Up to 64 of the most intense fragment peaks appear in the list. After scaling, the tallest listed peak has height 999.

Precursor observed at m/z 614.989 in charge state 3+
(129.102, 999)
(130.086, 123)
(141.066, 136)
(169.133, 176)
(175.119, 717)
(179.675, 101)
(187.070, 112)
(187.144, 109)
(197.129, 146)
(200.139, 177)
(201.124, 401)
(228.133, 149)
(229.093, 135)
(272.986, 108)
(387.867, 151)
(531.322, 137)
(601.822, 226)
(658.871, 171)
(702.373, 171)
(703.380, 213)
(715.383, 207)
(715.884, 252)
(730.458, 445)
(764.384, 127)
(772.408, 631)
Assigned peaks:
y1: 175.119
y4: 531.322
y6: 730.458
y10++: 601.822
y12++: 715.383
y13++: 772.408
b2: 187.070
y3-NH3++: 200.139
internal IN: 228.133
internal NN: 229.093
y12++ 13C: 715.884
Putative peptide: ADINNIDDEIAKDIKR
Est. probability: 0.90
Formula: C77H131N23O29
Calculated mass: 1841.9483 Da
Explained intensity: 50%
Observed mass: 1841.945 Da
Order taken from the database: A1-D2, N5-I6, D7-I10, A11-K12, D13-K15

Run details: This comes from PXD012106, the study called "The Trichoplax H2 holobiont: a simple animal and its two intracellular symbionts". The analysed material came from Trichoplax sp. H2. Conditions of this sample: material: whole animals. Proteins were subjected to digestion with trypsin. The instrument was Q Exactive, and the fragmentation method was HCD.